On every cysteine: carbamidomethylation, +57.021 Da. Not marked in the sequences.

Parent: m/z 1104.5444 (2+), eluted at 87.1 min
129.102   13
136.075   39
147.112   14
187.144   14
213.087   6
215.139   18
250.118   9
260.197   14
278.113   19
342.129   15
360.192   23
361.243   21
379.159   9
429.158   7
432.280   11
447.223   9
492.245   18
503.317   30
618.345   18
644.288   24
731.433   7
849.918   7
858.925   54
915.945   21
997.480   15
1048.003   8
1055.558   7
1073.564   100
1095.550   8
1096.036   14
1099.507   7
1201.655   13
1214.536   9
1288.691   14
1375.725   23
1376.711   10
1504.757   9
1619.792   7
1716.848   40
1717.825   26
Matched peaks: 129.102 = y1-18; 136.075 = Y immonium; 147.112 = y1; 187.144 = a2; 213.087 = internal-PD; 215.139 = b2; 250.118 = internal-YN-28; 260.197 = y2; 278.113 = internal-YN; 342.129 = internal-PDE; 360.192 = b3-18; 361.243 = y3; 379.159 = internal-TYN; 429.158 = internal-PDES; 432.280 = y4; 492.245 = b4; 503.317 = y5; 618.345 = y6; 644.288 = internal-PDESSK; 731.433 = y7; 849.918 = y16-18^2+; 858.925 = y16^2+; 915.945 = y17^2+; 997.480 = y18^2+; 1048.003 = y19^2+; 1055.558 = y10-18; 1073.564 = y10; 1095.550 = prec-18^2+; 1096.036 = prec-17^2+; 1201.655 = y11; 1288.691 = y12; 1375.725 = y13; 1504.757 = y14; 1619.792 = y15; 1716.848 = y16
Call: LTYNPDESSKPNMIDAATLK (99%)
Formula: C95H154N24O34S
Backbone bonds with an ion: 17 of 19
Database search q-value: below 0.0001
Peptide ends: one end was not made by the enzyme
Order taken from the database: P11-M13

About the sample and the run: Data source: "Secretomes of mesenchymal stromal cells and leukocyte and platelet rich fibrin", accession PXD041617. The specimen is from Homo sapiens. Experimental condition: material: L-PRF conditioned medium; extract: conditioned medium, 3 kDa ultrafiltration. Proteins were proteolysed with trypsin. The measurements used LTQ Orbitrap Elite as the mass spectrometer and HCD for fragmentation.